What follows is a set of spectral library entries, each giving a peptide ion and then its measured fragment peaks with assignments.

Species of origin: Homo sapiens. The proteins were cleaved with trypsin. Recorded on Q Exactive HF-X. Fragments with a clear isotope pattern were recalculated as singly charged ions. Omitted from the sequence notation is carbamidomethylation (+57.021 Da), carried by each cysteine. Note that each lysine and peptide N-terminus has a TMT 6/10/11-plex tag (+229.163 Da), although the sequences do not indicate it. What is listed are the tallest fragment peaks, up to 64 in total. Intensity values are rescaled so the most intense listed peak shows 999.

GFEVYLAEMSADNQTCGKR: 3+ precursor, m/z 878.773
- 101.071 [66] = imm Q
- 102.055 [66] = imm E
- 104.053 [88] = imm M
- 110.072 [230]
- 112.087 [39] = imm R-17
- 120.081 [189] = imm F
- 136.076 [350] = imm Y
- 156.124 [39]
- 159.092 [44]
- 173.150 [80]
- 175.119 [247] = y1
- 175.157 [38]
- 176.160 [50]
- 186.154 [67]
- 188.160 [63]
- 201.087 [57] = AE internal
- 230.171 [963] = intact tag
- 248.182 [147]
- 259.197 [44] = a1
- 277.120 [48] = FE internal
- 277.156 [42] = YL internal
- 287.193 [154] = b1
- 313.245 [36]
- 315.260 [37]
- 343.255 [64]
- 376.277 [184]
- 406.266 [117] = a2
- 434.261 [119] = b2
- 535.309 [114] = a3
- 563.304 [526] = b3
- 572.374 [57] = y3-17
- 589.400 [67] = y3
- 634.379 [98] = a4
- 662.373 [566] = b4
- 732.401 [64] = y4-17
- 749.429 [71] = y4
- 797.441 [83] = a5
- 825.437 [653] = b5
- 833.453 [75] = y5-17
- 850.479 [75] = y5
- 935.454 [96]
- 938.523 [336] = b6
- 978.538 [60] = y6
- 1009.559 [227] = b7
- 1075.554 [97] = y7-17
- 1092.581 [746] = y7
- 1110.604 [53] = a8
- 1138.602 [217] = b8
- 1207.611 [102] = y8
- 1247.764 [46]
- 1278.640 [74] = y9
- 1365.679 [147] = y10
- 1496.720 [166] = y11
- 1543.739 [37]
- 1625.761 [92] = y12
- 1696.798 [149] = y13
- 1809.879 [37] = y14
- 1810.884 [67] = y14 iso1
- 1972.944 [108] = y15
- 1976.222 [48]
- 2460.166 [137]
- 2478.188 [440]
- 2617.295 [146]
- 2634.312 [999] = parent
Probability: 0.99

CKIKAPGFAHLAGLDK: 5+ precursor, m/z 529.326
- 110.072 [517] = imm H
- 120.081 [32] = imm F
- 143.118 [12]
- 157.134 [17] = LA-28 internal
- 173.150 [12]
- 176.160 [11]
- 185.129 [11] = LA internal
- 188.160 [11]
- 214.415 [13]
- 230.171 [230] = intact tag
- 242.150 [14] = LAG internal
- 376.277 [192] = y1
- 388.255 [20]
- 416.251 [66]
- 473.330 [44]
- 491.304 [116] = y2
- 604.388 [26] = y3
- 643.436 [59]
- 661.410 [142] = y4
- 732.448 [149] = y5
- 829.513 [24]
- 845.531 [11] = y6
- 900.550 [21]
- 901.549 [80]
- 901.609 [11]
- 903.556 [86]
- 1057.673 [999]
- 1171.705 [25]
- 1217.803 [38] = b4
- 1260.845 [15] = a5
- 1288.843 [128] = b5
- 1404.862 [25]
- 1407.870 [16]
- 1433.862 [51]
- 1442.916 [233] = b7
- 1475.899 [29]
- 1503.897 [33]
- 1506.903 [34]
- 1561.990 [477] = a8
- 1589.985 [619] = b8
- 1613.963 [23]
- 1617.030 [22]
- 1633.027 [235] = a9
- 1661.022 [772] = b9
- 1754.089 [24]
- 1770.085 [156] = a10
- 1798.081 [55] = b10
Probability: 0.99

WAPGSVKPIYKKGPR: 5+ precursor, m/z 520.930
- 102.055 [89]
- 110.071 [214]
- 120.081 [51]
- 136.076 [145] = imm Y
- 159.092 [51] = imm W
- 173.150 [43]
- 175.119 [96] = y1
- 187.072 [38]
- 214.506 [73]
- 230.171 [657] = intact tag
- 248.181 [131]
- 343.255 [47]
- 376.277 [226]
- 380.261 [41]
- 386.261 [56]
- 388.255 [43] = a1
- 390.237 [39]
- 416.251 [149] = b1
- 433.298 [353]
- 456.294 [39]
- 475.293 [83]
- 487.288 [288] = b2
- 493.345 [50]
- 504.336 [79]
- 513.336 [95]
- 547.345 [44]
- 561.357 [68]
- 574.360 [51]
- 592.331 [87]
- 602.355 [211]
- 632.392 [68] = b8-18(2+)
- 641.362 [40] = b4
- 686.395 [42]
- 696.912 [41]
- 700.948 [45]
- 701.424 [145]
- 728.393 [87] = b5
- 758.445 [89]
- 872.599 [111]
- 875.523 [43]
- 887.488 [48]
- 979.635 [47]
- 1004.563 [200]
- 1058.552 [71]
- 1100.710 [472]
- 1184.722 [60] = b7
- 1260.789 [73]
- 1416.913 [509] = y8
- 1561.877 [246]
- 1774.173 [66] = y9
- 1803.132 [42]
- 1862.174 [54]
- 1957.223 [136]
- 1959.229 [100]
- 2017.294 [164] = y12
- 2030.266 [39]
- 2098.324 [56]
- 2114.346 [524] = y13
- 2185.384 [206] = y14
- 2286.378 [90]
- 2290.388 [176]
- 2371.464 [53]
- 2427.481 [140]
- 2444.506 [999]
Probability: 0.99